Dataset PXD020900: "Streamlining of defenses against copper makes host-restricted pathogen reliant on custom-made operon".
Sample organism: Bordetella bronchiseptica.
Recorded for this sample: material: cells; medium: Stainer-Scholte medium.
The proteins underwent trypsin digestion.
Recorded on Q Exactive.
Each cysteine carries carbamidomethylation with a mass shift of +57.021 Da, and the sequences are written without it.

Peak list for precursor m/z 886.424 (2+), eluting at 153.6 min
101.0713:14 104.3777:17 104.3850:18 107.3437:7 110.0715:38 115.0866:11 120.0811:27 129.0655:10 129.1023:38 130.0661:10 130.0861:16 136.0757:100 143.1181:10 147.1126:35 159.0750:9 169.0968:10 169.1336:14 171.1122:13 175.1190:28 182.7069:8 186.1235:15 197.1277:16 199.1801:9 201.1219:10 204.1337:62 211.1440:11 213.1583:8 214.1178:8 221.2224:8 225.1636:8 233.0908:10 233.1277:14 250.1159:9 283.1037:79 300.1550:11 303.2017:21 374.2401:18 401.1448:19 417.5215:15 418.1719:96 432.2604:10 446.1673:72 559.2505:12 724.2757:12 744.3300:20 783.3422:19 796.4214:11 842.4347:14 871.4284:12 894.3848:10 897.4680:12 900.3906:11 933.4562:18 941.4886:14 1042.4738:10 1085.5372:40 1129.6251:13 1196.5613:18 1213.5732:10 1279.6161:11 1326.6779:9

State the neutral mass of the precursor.
Result 1770.833 Da; calc: (m/z − 1.00728) × 2.

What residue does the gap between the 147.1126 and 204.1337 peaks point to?
The residue matching the gap of 57.0211 is glycine (G), residue mass 57.0215.

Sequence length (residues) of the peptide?
17 amino acid residues.

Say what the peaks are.
101.0713 is immonium Q, 110.0715 is immonium H, 129.1023 is y1-H2O, 130.0861 is y1-NH3, 136.0757 is immonium Y, 143.1181 is internal VA-CO, 147.1126 is y1, 159.0750 is internal TG, 171.1122 is internal VA, 186.1235 is y2-H2O, 204.1337 is y2, 283.1037 is b3, 300.1550 is internal EVA, 303.2017 is y3, 374.2401 is y4, 418.1719 is a4, 446.1673 is b4, 559.2505 is b5, 744.3300 is b7, 796.4214 is y8, 897.4680 is y9, 1085.5372 is y11, 1196.5613 is y12-NH3, 1326.6779 is y13

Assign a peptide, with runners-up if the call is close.
(-17.03)-QGNYLQGMTGHEVAVGK
How sure: 0.99

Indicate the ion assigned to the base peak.
The peak at m/z 136.0757 belongs to immonium Y, i.e. the immonium ion of tyrosine.

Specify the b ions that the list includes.
b3, b4, b5 and b7.